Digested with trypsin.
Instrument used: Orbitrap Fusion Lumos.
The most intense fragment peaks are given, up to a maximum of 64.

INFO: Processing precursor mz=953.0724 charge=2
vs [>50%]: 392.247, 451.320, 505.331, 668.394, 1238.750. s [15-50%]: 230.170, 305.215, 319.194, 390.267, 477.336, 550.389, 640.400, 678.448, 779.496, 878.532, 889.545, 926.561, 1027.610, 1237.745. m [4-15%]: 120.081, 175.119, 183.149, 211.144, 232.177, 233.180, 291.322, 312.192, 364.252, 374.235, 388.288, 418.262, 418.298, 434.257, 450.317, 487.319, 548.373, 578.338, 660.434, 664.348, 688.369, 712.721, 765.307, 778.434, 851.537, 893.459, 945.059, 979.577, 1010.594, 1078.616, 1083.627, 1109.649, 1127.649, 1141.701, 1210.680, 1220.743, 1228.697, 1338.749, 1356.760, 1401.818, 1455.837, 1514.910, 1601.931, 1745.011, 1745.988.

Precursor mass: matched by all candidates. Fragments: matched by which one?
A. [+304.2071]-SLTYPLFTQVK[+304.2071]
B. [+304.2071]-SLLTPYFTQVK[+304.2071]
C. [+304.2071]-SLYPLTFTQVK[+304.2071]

C, namely [+304.2071]-SLYPLTFTQVK[+304.2071]. Per candidate, the matched b and y ions number 8 for A, 8 for B and 12 for C.

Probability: 0.99
Fragment matches: y1 = 451.320, y2 = 550.389, y3 = 678.448, y4 = 779.496, y5 = 926.561, y6 = 1027.610, y8 = 1237.745, b1 = 392.247, b2 = 505.331, b3 = 668.394, b5 = 878.532, b6 = 979.577, y3-H2O = 660.434, y6-NH3 = 1010.594, b2-H2O = 487.319, a1 = 364.252, a2 = 477.336, a3 = 640.400, internal-PL-CO = 183.149, internal-PL = 211.144, internal-PLT = 312.192, internal-PLTFTQ = 688.369, immonium F = 120.081, cleaved tag = 305.215